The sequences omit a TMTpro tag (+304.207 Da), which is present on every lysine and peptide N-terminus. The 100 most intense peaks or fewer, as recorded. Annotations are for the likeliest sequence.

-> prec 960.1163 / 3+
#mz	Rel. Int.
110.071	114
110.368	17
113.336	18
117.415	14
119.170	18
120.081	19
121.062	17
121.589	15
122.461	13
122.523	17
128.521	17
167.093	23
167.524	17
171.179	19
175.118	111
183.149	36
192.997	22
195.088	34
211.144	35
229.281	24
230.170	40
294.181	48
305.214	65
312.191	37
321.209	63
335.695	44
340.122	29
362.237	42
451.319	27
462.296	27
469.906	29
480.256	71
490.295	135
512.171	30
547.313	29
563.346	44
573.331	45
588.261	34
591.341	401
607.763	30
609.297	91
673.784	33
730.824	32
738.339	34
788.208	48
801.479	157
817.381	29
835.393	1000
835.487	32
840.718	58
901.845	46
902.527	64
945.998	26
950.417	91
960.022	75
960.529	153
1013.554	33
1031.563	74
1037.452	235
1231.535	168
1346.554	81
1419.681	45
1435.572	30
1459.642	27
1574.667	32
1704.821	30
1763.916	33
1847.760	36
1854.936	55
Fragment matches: 835.393 -> y7; 591.341 -> b3; 1037.452 -> y9; 1231.535 -> y11; 801.479 -> b5; 490.295 -> b2; 110.071 -> imm(H); 175.118 -> y1; 609.297 -> y5; 950.417 -> y8; 1346.554 -> y12; 1031.563 -> b7; 480.256 -> y4; 305.214 -> whole tag; 902.527 -> b6; 294.181 -> TPL-H2O internal; 1419.681 -> b11; 573.331 -> b3-H2O; 563.346 -> a3; 362.237 -> b1; 312.191 -> TPL internal; 183.149 -> PL-CO internal; 1847.760 -> y17; 211.144 -> PL internal; 195.088 -> GH internal; 738.339 -> y6; 673.784 -> y12++; 1013.554 -> b7-H2O; 1574.667 -> y14; 1704.821 -> b14; 817.381 -> y7-H2O; 340.122 -> HSD internal; 1459.642 -> y13; 462.296 -> a2; 167.093 -> GH-CO internal; 120.081 -> imm(F)
Proposed sequence: GQTPLTEGSEDLDGHSDPEESFAR
Certainty: 99%
Lower-ranked matches: none found
PTMs: only the fixed ones
Elemental formula: C114[13C]7H185N31[15N]2O48
Calculated monoisotopic mass: 2877.3225 Da
Share of listed intensity explained: 76%
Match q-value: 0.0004
Neutral mass: 2877.327 Da
Residues the ladder does not order: P4-L5, G8-E10, S21-A23

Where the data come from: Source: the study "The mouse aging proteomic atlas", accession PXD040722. The sample under study is from Mus musculus. Experimental condition: strain: C57BL/6J; genotype: wild type; mixed in run: ages 6, 15, 24 and 30 months. Proteins were digested with trypsin. The mass spectrometer was Orbitrap Fusion Lumos.